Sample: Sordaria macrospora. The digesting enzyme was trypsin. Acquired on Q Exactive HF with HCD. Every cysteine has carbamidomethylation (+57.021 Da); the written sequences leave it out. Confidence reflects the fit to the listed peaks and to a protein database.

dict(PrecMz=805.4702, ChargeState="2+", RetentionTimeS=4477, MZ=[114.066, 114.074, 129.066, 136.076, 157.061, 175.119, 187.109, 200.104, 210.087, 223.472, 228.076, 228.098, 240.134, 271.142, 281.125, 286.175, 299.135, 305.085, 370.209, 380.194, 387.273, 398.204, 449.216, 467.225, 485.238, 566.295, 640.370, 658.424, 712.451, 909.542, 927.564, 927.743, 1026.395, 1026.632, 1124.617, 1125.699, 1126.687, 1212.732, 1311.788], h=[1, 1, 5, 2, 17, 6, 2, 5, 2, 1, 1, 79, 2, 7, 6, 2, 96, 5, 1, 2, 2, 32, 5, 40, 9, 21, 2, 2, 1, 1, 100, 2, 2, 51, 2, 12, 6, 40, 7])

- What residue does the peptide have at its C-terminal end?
  Arginine, R.

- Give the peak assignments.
  175.119	y1
387.273	y3
658.424	y6
927.564	y9
1026.632	y10
1125.699	y11
1212.732	y12
157.061	b1
228.098	b2
299.135	b3
398.204	b4
485.238	b5
210.087	b2-H2O
281.125	b3-H2O
380.194	b4-H2O
467.225	b5-H2O
566.295	b6-H2O
129.066	a1
200.104	a2
271.142	a3
370.209	a4
187.109	internal-VS
286.175	internal-VSV

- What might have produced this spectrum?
  (+27.99)-QAAVSVVPTASALVIR, 90%

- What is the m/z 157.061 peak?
  Peak at m/z 157.061, assigned b1: the first residue (Q), charge 1+.